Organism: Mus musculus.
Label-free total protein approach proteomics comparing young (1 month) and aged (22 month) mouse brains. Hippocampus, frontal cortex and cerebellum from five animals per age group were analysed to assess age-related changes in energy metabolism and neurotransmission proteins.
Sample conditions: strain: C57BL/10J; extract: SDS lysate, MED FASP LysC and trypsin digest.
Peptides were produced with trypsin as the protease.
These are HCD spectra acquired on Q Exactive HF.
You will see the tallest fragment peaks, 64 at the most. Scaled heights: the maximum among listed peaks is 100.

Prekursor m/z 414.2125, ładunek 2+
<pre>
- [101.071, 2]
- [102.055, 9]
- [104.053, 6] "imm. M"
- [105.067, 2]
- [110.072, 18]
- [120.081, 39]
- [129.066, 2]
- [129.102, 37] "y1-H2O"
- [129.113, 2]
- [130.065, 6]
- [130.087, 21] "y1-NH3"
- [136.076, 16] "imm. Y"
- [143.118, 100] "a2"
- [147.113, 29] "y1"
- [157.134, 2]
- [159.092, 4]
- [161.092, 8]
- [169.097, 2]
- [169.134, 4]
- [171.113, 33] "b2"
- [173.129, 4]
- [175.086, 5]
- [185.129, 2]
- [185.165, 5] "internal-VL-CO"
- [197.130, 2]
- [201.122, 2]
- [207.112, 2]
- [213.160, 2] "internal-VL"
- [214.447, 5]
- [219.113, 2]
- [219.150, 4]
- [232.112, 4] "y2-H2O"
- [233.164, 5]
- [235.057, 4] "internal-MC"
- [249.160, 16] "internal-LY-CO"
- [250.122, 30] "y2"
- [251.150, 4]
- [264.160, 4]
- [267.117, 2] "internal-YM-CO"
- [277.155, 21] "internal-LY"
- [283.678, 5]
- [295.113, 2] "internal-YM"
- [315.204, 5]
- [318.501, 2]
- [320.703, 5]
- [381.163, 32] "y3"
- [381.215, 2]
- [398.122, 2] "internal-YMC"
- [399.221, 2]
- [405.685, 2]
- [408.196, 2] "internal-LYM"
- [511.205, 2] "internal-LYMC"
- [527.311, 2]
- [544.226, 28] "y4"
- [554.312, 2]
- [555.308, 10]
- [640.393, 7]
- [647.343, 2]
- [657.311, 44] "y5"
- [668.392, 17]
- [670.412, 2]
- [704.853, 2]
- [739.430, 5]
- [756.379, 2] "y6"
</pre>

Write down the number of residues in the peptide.
7 residues.

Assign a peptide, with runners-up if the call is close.
AVLYMCK
Probability correct: 0.99
Other possibilities: n/a

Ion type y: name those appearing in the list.
y1, y2, y3, y4, y5 and y6.

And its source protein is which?
Prostaglandin-H2 D-isomerase (Ptgds, O09114), residues 60 to 66.